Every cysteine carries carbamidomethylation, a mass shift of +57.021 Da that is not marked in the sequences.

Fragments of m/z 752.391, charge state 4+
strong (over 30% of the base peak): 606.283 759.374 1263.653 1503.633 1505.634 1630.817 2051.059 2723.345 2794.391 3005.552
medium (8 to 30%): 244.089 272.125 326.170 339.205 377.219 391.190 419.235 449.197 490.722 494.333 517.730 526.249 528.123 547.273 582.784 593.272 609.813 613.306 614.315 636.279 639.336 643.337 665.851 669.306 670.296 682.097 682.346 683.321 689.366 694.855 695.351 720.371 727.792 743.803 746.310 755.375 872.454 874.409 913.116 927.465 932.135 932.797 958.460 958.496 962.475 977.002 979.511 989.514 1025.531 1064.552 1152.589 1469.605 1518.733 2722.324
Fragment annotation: PID internal at 326.170, y3+ at 391.190, b5+ at 494.333, y6+ at 606.283, y15++ at 759.374, y17++ at 872.454, y27+++ at 932.135, b9+ at 958.496, b20++ at 1025.531, b12+ at 1263.653, y16+ at 1630.817, y26+ at 2723.345, y27+ at 2794.391
Possible sequences:
  VLAPIDHPDPAHLLMTGTGLTHLGSAESR: 0.90
PTMs: none; Theoretical neutral mass: 3005.5393 Da; Share of listed intensity explained: 30%; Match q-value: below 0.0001; Protein's organism: Caulobacter vibrioides; Precursor neutral mass: 3005.535 Da; Residues whose order the peaks leave open: V1-L2, P4-I5, D6-D9, P10-H12, M15-L20, T21-L23, G24-A26, E27-R29

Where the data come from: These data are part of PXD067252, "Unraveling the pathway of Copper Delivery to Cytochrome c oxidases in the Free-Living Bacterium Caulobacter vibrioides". Sample source (organism): Caulobacter vibrioides NA1000. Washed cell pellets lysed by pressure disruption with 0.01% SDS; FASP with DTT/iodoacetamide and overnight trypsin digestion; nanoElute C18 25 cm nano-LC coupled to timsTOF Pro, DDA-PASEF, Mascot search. Sample details: strain: NA1000; material: whole cells. Cleaved with trypsin. Instrument: timsTOF Pro.